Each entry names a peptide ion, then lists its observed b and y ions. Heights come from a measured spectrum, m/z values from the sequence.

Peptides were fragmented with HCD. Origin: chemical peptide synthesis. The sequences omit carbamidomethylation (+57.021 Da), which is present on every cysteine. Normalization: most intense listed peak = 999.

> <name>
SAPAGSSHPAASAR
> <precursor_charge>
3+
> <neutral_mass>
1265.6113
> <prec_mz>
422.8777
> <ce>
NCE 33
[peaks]
(572.315,999) = y_6
(506.252,516) = y_11++
(286.661,384) = y_6++
(470.733,294) = y_10++
(475.262,233) = y_5
(404.225,199) = y_4
(554.778,129) = y_12++
(159.076,107) = b_2
(175.119,78) = y_1
(355.191,76) = y_7++
(709.374,62) = y_7
(333.188,47) = y_3
(940.460,41) = y_10
(796.406,38) = y_8
(442.223,37) = y_9++
(398.707,24) = y_8++
(1011.497,19) = y_11
(256.129,19) = b_3
(883.438,14) = y_9
(511.239,13) = b_12++
(327.166,10) = b_4
(246.156,10) = y_2

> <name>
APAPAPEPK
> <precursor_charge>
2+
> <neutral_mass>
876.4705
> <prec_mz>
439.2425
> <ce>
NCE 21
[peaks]
(638.351,999) = y_6
(403.724,793) = y_8++
(240.134,533) = b_3
(169.097,522) = b_2
(709.388,515) = y_7
(355.198,286) = y_7++
(244.166,219) = y_2
(319.679,186) = y_6++
(470.261,110) = y_4
(634.320,104) = b_7
(147.113,82) = y_1

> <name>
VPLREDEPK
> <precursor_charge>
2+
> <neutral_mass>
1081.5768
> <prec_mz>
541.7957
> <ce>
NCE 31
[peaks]
(839.426,999) = b_7
(244.166,879) = y_2
(492.261,546) = y_8++
(710.383,457) = b_6
(983.516,134) = y_8
(147.113,74) = y_1
(886.463,69) = y_7
(373.208,62) = y_3
(420.217,42) = b_7++
(595.356,41) = b_5
(488.235,33) = y_4
(468.743,30) = b_8++
(197.128,26) = b_2
(466.314,22) = b_4
(936.479,17) = b_8
(773.379,15) = y_6
(617.278,11) = y_5
(443.735,6) = y_7++

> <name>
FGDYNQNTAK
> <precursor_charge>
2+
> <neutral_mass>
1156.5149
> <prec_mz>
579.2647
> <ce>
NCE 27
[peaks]
(1010.454,999) = y_9
(675.342,850) = y_6
(320.124,748) = b_3
(953.432,738) = y_8
(838.405,581) = y_7
(205.097,510) = b_2
(561.299,315) = y_5
(433.241,278) = y_4
(147.113,183) = y_1
(218.150,172) = y_2
(319.198,150) = y_3
(597.230,86) = b_5
(419.706,73) = y_7++
(505.731,70) = y_9++
(477.220,61) = y_8++
(483.187,57) = b_4
(725.289,48) = b_6
(940.380,24) = b_8
(338.175,13) = y_6++

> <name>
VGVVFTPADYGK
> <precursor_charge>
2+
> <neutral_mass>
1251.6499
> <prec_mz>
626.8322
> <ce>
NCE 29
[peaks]
(898.430,999) = y_8
(256.166,778) = b_3
(650.314,765) = y_6
(751.362,549) = y_7
(997.499,491) = y_9
(355.234,152) = b_4
(367.198,151) = y_3
(157.097,117) = b_2
(1153.589,111) = y_11
(482.225,60) = y_4
(204.134,43) = y_2
(502.302,33) = b_5
(1096.567,29) = y_10
(553.262,25) = y_5
(603.350,19) = b_6
(325.661,18) = y_6++
(376.185,17) = y_7++
(147.113,10) = y_1
(499.253,5) = y_9++
(548.787,4) = y_10++

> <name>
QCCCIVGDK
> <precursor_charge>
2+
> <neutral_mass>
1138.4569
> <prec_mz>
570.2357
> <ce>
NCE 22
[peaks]
(319.161,999) = y_3
(418.230,430) = y_4
(851.375,318) = y_7
(691.344,206) = y_6
(426.191,166) = y_7++
(531.314,128) = y_5
(289.096,124) = b_2
(147.113,95) = y_1
(262.140,73) = y_2
(506.206,70) = y_8++
(449.127,67) = b_3
(1011.406,37) = y_8
(821.310,36) = b_6
(722.242,19) = b_5
(993.359,12) = b_8
(609.158,7) = b_4
(878.332,4) = b_7

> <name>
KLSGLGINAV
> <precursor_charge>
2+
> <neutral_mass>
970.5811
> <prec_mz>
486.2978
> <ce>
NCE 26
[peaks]
(783.472,999) = b_8
(669.429,644) = b_7
(854.509,637) = b_9
(427.758,455) = b_9++
(556.345,406) = b_6
(189.123,406) = y_2
(118.086,399) = y_1
(499.324,327) = b_5
(392.240,277) = b_8++
(303.166,150) = y_3
(242.186,88) = b_2
(329.218,77) = b_3
(335.218,73) = b_7++
(730.409,28) = y_8
(386.240,27) = b_4
(473.272,26) = y_5
(643.377,10) = y_7
(278.676,9) = b_6++
(416.250,8) = y_4
(586.356,6) = y_6

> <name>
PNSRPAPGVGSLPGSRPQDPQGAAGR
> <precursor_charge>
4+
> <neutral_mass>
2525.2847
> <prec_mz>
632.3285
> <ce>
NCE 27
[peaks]
(697.350,999) = y_14++
(465.236,202) = y_14+++
(510.765,148) = b_11++
(656.347,105) = y_7
(825.919,83) = y_17++
(567.307,80) = b_12++
(467.249,57) = b_10++
(438.738,52) = b_9++
(648.824,51) = y_13++
(1020.522,40) = b_11
(623.326,39) = b_6
(1133.606,39) = b_12
(777.400,38) = b_8
(753.892,33) = y_15++
(389.204,31) = b_8++
(810.418,29) = y_25+++
(797.408,26) = y_16++
(624.322,26) = b_19+++
(876.469,23) = b_9
(559.295,22) = y_6
(635.329,20) = y_20+++
(328.677,17) = y_7++
(431.236,17) = y_5
(772.404,17) = y_24+++
(502.931,15) = y_15+++
(933.490,14) = b_10
(903.964,9) = y_19++
(212.103,9) = b_2
(620.313,9) = y_12++
(312.167,9) = b_6++
(175.119,7) = y_1
(455.236,6) = b_4
(360.693,6) = b_7++
(299.135,5) = b_3
(771.374,5) = y_8
(996.486,5) = y_10
(576.797,3) = y_11++
(303.178,3) = y_3

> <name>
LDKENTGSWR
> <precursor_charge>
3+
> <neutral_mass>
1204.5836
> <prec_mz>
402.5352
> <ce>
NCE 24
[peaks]
(546.757,999) = y_9++
(505.252,423) = y_4
(448.230,270) = y_3
(489.244,213) = y_8++
(849.385,145) = y_7
(361.198,100) = y_2
(606.299,93) = y_5
(720.342,92) = y_6
(175.119,59) = y_1
(224.619,49) = y_3++
(229.118,49) = b_2
(600.299,38) = b_5
(303.653,17) = y_5++
(351.177,15) = b_6++
(486.256,14) = b_4
(253.130,12) = y_4++
(300.653,11) = b_5++